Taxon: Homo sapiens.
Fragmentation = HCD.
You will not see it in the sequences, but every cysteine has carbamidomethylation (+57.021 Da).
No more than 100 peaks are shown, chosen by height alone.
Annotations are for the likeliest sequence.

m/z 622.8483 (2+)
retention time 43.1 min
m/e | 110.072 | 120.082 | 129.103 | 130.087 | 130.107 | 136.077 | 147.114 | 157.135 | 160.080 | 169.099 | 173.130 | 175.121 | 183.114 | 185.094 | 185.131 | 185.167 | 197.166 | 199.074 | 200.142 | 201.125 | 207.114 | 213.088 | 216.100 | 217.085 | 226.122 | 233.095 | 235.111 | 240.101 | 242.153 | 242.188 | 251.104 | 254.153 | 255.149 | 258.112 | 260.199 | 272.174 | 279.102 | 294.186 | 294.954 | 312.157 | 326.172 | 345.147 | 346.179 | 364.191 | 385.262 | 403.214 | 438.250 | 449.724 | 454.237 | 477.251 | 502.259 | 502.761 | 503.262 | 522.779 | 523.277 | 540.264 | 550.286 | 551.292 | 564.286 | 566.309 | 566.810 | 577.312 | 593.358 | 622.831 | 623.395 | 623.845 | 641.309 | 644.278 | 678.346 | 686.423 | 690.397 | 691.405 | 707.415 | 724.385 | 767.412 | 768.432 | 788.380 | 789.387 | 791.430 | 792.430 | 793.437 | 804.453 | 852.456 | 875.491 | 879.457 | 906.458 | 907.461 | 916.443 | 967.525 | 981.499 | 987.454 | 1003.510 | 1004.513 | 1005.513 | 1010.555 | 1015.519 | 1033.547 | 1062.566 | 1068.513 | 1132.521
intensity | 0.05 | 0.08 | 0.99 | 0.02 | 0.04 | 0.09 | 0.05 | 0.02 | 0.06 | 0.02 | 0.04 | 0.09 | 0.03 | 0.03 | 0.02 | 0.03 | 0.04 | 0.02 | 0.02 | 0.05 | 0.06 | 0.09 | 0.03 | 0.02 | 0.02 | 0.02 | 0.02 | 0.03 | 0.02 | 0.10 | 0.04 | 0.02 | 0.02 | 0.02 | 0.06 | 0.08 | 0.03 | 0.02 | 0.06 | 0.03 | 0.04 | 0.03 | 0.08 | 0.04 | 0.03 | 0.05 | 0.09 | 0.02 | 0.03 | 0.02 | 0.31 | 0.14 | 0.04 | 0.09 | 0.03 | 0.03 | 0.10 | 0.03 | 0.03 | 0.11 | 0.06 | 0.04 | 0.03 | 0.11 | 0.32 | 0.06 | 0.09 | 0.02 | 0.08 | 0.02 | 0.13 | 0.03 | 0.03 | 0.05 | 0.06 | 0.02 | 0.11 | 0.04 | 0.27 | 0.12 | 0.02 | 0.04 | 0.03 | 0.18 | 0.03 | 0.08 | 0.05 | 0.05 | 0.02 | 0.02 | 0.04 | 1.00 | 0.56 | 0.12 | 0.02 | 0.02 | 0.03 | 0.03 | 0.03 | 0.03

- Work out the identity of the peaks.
  175.121 y1+ +R, 272.174 y2+ +P, 403.214 y3+ +M, 550.286 y4+ +F, 678.346 y5+ +Q, 791.430 y6+ +L, 906.458 y7+ +D, 1003.510 y8+ +P, 502.259 y8++, 566.309 y9++ +K, 242.188 b2+ +IK, 255.149 y2-NH3+, 326.172 internal PDL, 454.237 internal PDLQ, 120.082 imm. F, 502.761 y8++ isotope, 503.262 y8++ 2nd isotope, 551.292 y4+ isotope, 566.810 y9++ isotope, 792.430 y6+ isotope, 793.437 y6+ 2nd isotope, 907.461 y7+ isotope, 1004.513 y8+ isotope, 1005.513 y8+ 2nd isotope

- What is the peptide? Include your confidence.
  1. IKPDLQFMPR [confident, 99%]

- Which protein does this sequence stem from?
  Cadherin-8 (CDH8, P55286), residues 700 to 709.

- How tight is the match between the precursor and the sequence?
  Since the calculated m/z is 622.8446, the error works out to +5.9 ppm.